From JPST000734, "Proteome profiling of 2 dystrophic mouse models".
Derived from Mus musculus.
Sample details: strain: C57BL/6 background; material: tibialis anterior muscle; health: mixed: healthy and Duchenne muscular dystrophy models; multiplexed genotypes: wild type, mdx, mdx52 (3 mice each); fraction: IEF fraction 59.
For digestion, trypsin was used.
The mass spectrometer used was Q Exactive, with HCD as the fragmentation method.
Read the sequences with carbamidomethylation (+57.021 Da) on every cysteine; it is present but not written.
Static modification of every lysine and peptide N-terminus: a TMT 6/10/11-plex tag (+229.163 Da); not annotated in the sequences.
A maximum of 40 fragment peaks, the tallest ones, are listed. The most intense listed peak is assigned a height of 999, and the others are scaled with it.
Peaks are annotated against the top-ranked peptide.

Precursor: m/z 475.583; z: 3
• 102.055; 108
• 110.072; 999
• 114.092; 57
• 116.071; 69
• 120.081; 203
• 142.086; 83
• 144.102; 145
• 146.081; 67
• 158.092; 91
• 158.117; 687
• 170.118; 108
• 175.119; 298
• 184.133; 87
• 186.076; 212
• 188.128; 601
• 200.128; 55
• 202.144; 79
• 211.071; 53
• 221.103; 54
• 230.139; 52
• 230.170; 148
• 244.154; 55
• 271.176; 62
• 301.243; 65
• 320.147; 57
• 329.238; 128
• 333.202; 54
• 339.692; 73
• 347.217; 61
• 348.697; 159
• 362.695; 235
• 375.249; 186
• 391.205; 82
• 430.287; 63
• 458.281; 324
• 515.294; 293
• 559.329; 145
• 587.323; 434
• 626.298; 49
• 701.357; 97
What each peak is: 175.119 is y1, 515.294 is y5, 701.357 is y7, 329.238 is b1, 458.281 is b2, 587.323 is b3, 362.695 is b4²⁺, 391.205 is b5²⁺, 158.092 is y1-NH3, 271.176 is y2-NH3, 301.243 is a1, 430.287 is a2, 559.329 is a3, 102.055 is immonium E, 110.072 is immonium H, 230.170 is cleaved tag
Rank 1: VEEHGES(-h2o)SALR
Estimated confidence: about even
Runners-up: VEEHGESS(-h2o)ALR (about even)
The peaks do not settle the modification site.
From protein: Obscurin (Obscn, A2AAJ9)
Protein positions: 159-169
Species: Mus musculus
Neutral mass: 1423.727 Da